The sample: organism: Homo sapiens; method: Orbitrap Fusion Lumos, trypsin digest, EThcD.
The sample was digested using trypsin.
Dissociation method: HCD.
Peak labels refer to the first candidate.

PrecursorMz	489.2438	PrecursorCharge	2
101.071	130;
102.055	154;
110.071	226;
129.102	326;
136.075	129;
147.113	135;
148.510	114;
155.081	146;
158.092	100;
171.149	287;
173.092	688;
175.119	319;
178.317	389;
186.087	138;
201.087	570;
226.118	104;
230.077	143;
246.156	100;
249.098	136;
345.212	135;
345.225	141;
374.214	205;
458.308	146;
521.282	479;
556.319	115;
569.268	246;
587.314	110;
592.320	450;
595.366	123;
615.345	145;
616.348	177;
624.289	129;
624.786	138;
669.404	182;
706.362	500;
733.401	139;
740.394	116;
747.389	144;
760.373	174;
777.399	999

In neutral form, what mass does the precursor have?
It is 976.473 Da, since (m/z − 1.00728) × 2 gives that value.

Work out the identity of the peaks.
Imm-Q = 101.071; Imm-E = 102.055; y1-NH3 = 158.092; a2 = 173.092; y1 = 175.119; internal AN = 186.087; b2 = 201.087; y2 = 246.156; y3 = 374.214; y4 = 521.282; y5 = 592.320; y6 = 706.362; y7-NH3 = 760.373; y7 = 777.399

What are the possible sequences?
1. AEANAFQAR	99%

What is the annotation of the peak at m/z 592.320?
The peak at m/z 592.320 belongs to y5, i.e. the last 5 residues (AFQAR), charge 1+.

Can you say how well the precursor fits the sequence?
The theoretical m/z is 489.2436, which gives an error of +0.4 ppm.

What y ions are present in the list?
y1, y2, y3, y4, y5, y6 and y7.

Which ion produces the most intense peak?
Ion: y7. m/z: 777.399. Corresponds to the last 7 residues (ANAFQAR), charge 1+.